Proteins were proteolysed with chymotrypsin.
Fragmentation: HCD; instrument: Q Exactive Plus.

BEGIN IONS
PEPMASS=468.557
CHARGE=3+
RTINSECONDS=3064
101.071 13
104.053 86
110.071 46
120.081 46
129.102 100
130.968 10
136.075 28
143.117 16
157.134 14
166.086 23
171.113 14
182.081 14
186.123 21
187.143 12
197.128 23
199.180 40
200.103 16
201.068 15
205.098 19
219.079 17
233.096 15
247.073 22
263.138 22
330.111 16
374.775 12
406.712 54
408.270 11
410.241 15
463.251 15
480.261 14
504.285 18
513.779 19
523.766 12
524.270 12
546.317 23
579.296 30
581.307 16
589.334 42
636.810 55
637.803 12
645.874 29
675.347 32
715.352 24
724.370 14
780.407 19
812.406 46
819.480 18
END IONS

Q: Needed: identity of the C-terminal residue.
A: Tryptophan, symbol W.

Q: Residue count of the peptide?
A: Residues: 11.

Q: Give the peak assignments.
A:
y1	205.098
y4	546.317
y5	675.347
y6	812.406
y6++	406.712
y7++	463.251
y8++	513.779
y9++	579.296
y10++	636.810
b2	247.073
a2	219.079
imm M	104.053
imm H	110.071

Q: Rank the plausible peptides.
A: MDMTIHEGKRW (confidence 99%)

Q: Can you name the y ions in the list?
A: y1, y4, y5, y6, y7, y8, y9 and y10.

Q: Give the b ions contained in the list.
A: b2.

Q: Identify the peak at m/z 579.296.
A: Assignment for m/z 579.296: y9++, i.e. the last 9 residues (MTIHEGKRW), charge 2+.

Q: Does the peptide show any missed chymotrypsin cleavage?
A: Zero.